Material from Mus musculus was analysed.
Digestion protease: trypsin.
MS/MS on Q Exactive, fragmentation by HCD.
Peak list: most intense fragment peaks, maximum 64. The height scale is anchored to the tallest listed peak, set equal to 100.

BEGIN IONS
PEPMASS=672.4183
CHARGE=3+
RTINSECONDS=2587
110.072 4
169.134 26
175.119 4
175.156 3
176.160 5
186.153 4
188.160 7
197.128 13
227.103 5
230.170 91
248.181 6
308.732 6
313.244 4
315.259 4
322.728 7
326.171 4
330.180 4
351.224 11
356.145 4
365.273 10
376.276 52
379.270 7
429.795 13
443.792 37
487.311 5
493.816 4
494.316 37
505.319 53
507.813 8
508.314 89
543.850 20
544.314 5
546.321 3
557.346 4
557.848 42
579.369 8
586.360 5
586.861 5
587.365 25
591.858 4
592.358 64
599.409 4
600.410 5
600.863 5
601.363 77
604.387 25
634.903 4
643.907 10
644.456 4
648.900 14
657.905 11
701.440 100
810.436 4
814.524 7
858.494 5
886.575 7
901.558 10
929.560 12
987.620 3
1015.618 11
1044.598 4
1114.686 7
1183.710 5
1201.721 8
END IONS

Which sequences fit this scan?
1) [TMT6plex]-GK[TMT6plex]IEEVSLPVEK[TMT6plex] [very strong, 99%]

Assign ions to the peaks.
int(PV-CO) at 169.134, int(PV) at 197.128, cleaved tag at 230.170, b2++ at 322.728, int(PVE) at 326.171, y4++ at 351.224, y1 at 376.276, b3++ at 379.270, b4++ at 443.792, y2-H2O at 487.311, y2 at 505.319, b5++ at 508.314, b6++ at 557.848, y3-NH3 at 587.365, b7-H2O++ at 592.358, b7++ at 601.363, y3 at 604.387, b2 at 644.456, b8-H2O++ at 648.900, b8++ at 657.905, y4 at 701.440, y5 at 814.524, b4 at 886.575, y6 at 901.558, a5 at 987.620, b5 at 1015.618, b6 at 1114.686, b7-H2O at 1183.710, b7 at 1201.721

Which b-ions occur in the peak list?
b2, b3, b4, b5, b6, b7 and b8.

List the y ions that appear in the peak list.
y1, y2, y3, y4, y5 and y6.